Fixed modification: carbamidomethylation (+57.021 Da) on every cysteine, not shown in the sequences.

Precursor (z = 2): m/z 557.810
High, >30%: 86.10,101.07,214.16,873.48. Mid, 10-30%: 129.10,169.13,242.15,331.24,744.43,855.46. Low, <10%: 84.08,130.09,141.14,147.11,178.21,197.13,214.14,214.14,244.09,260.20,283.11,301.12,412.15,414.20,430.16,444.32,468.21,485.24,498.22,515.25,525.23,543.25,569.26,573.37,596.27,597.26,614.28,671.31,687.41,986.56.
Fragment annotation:
147.11	y_1 +K
260.20	y_2 +L
687.41	y_6
744.43	y_7 +G
873.48	y_8 +E
242.15	b_2 +(+42.01)-AK
129.10	y_1-18
130.09	y_1-17
855.46	y_8-18
214.16	a_2
414.20	int EGLN
84.08	K-17 immonium
86.10	L/I immonium
Peptide matches: {"(+42.01)-AKEGLNAELK": "98%"}
Chemical formula: C48H83N13O17
Theoretical neutral mass: 1113.6030 Da
Bond coverage: 5 of 9

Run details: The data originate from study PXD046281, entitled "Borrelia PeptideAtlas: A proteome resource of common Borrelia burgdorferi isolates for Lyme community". Organism of origin: Borreliella burgdorferi. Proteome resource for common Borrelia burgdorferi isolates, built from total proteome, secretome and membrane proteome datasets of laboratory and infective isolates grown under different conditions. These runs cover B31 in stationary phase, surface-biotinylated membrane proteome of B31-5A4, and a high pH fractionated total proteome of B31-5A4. Sample details: run type: fraction series; strain: B31-5A4; extract: total proteome, high pH reversed-phase fractionation; fraction: fraction 9.